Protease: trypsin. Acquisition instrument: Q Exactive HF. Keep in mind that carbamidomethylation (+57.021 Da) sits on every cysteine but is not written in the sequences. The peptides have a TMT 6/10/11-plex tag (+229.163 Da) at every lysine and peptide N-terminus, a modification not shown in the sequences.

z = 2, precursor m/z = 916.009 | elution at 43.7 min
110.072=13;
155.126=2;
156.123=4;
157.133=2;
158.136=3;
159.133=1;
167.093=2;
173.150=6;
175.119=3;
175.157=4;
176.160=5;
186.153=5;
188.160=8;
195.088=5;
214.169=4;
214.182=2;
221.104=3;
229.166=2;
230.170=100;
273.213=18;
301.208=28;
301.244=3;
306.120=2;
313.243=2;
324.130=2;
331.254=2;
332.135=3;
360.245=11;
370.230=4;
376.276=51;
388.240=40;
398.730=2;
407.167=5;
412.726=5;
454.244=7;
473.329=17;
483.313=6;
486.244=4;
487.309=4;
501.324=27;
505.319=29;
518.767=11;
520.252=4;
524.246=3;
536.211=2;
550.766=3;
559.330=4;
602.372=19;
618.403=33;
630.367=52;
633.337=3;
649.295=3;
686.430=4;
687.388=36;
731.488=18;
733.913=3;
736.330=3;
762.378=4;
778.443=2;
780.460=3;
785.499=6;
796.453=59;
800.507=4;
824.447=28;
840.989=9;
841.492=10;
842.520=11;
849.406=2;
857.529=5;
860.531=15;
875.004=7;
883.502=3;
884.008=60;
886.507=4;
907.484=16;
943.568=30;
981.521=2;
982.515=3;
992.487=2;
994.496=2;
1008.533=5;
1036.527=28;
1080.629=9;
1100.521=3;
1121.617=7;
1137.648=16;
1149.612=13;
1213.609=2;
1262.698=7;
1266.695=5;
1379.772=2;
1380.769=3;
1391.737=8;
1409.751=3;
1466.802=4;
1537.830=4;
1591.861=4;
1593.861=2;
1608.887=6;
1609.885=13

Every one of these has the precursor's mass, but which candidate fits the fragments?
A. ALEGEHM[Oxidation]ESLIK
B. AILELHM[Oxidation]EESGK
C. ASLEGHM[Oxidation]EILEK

The peptide is ASLEGHM[Oxidation]EILEK (C). Matched ions (b and y): 2 for A, 2 for B and 16 for C.

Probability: 99%
Assignments: 376.276 (y1); 505.319 (y2); 618.403 (y3); 731.488 (y4); 860.531 (y5); 301.208 (b1); 388.240 (b2); 501.324 (b3); 630.367 (b4); 687.388 (b5); 824.447 (b6); 412.726 (b6²⁺); 486.244 (b7²⁺); 1100.521 (b8); 550.766 (b8²⁺); 1213.609 (b9); 487.309 (y2-H2O); 842.520 (y5-H2O); 943.568 (y6-CH4SO); 1080.629 (y7-CH4SO); 1137.648 (y8-CH4SO); 1266.695 (y9-CH4SO); 1379.772 (y10-CH4SO); 1466.802 (y11-CH4SO); 370.230 (b2-H2O); 483.313 (b3-H2O); 907.484 (b7-CH4SO); 1036.527 (b8-CH4SO); 1149.612 (b9-CH4SO); 1262.698 (b10-CH4SO); 1391.737 (b11-CH4SO); 273.213 (a1); 360.245 (a2); 473.329 (a3); 602.372 (a4); 796.453 (a6); 884.008 (prec-CH4SO²⁺); 167.093 (int(GH-CO)); 195.088 (int(GH)); 306.120 (int(EGH-H2O)); 324.130 (int(EGH)); 110.072 (immonium H); 230.170 (whole tag)